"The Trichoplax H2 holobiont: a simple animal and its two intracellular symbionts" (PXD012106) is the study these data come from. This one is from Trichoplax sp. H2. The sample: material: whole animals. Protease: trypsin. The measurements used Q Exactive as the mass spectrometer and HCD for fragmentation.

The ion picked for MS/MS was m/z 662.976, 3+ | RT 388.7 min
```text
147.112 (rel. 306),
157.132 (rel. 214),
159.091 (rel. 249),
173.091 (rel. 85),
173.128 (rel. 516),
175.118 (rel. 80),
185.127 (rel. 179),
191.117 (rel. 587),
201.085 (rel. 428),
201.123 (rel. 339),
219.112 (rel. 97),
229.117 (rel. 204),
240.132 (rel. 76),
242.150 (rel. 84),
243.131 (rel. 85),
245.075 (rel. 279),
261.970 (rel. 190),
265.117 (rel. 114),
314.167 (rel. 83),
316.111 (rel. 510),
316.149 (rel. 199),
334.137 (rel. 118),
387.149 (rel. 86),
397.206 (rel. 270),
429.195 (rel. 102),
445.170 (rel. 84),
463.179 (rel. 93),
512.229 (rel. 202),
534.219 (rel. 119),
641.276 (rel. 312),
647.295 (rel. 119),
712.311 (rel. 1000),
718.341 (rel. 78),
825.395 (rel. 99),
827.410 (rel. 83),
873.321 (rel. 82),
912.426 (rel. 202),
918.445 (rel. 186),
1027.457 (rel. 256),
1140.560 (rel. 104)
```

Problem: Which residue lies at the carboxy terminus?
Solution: K (lysine).

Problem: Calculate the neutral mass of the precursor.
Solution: First m/z − 1.00728, then × 3: 1985.906 Da.

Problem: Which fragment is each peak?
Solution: 147.112 is y_1 | 157.132 is int AI-CO | 173.091 is int EA-CO | 173.128 is int SL-CO | 185.127 is int AI | 191.117 is a_2 | 201.085 is int EA | 201.123 is int SL | 219.112 is b_2 | 229.117 is int LD | 243.131 is int EL | 245.075 is int DE | 314.167 is int EAI | 316.111 is int DEA | 316.149 is int LDS | 334.137 is b_3 | 397.206 is y_3 | 429.195 is int DEAI | 445.170 is b_4-H2O | 463.179 is b_4 | 512.229 is y_4 | 534.219 is b_5 | 641.276 is y_5 | 647.295 is b_6 | 712.311 is y_6 | 718.341 is b_7 | 825.395 is y_7 | 912.426 is y_8 | 1027.457 is y_9

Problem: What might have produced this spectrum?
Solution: AFDEAIAELDSLAEDSYK
Probability correct: 99%
Other candidates: none found

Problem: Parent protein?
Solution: 14-3-3 protein epsilon (TRIADDRAFT_63383, B3S6H3, Trichoplax adhaerens), residues 198 to 215.

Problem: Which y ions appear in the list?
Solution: y1, y3, y4, y5, y6, y7, y8 and y9.

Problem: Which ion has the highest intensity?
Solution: m/z 712.311 = y_6; the last 6 residues (AEDSYK), charge 1+.